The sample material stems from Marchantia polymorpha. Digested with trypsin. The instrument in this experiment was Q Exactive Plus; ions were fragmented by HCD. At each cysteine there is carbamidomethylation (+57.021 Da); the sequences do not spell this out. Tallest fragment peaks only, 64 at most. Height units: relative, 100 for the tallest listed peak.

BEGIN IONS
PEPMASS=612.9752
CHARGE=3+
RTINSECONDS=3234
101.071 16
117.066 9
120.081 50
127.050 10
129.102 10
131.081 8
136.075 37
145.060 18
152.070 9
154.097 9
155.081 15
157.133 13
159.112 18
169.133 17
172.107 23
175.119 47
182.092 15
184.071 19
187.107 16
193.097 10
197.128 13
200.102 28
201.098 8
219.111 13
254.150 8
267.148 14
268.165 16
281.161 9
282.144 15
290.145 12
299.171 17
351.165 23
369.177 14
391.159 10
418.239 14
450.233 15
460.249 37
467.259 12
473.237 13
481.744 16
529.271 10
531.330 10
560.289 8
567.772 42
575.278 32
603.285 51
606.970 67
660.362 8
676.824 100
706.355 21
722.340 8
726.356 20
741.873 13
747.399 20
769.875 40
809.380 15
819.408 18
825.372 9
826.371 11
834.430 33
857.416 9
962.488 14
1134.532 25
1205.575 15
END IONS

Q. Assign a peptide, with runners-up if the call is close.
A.
- QAVSVFAGDQSSEIKDR, very strong, 99%

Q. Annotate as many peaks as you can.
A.
* 101.071 = a1
* 120.081 = imm. F
* 159.112 = int(VS-CO)
* 172.107 = a2
* 175.119 = y1
* 182.092 = b2-H2O
* 187.107 = int(VS)
* 200.102 = b2
* 219.111 = int(FA)
* 281.161 = b3-H2O
* 282.144 = b3-NH3
* 290.145 = y2
* 299.171 = b3
* 369.177 = b4-NH3
* 391.159 = int(FAGD)
* 418.239 = y3
* 467.259 = b5-H2O
* 473.237 = y8-NH3++
* 481.744 = y8++
* 567.772 = y10++
* 603.285 = y11++
* 606.970 = precursor-H2O+++
* 660.362 = y5
* 676.824 = y12++
* 726.356 = y13++
* 747.399 = y6
* 769.875 = y14++
* 819.408 = y15++
* 834.430 = y7
* 857.416 = b9-H2O
* 962.488 = y8
* 1134.532 = y10
* 1205.575 = y11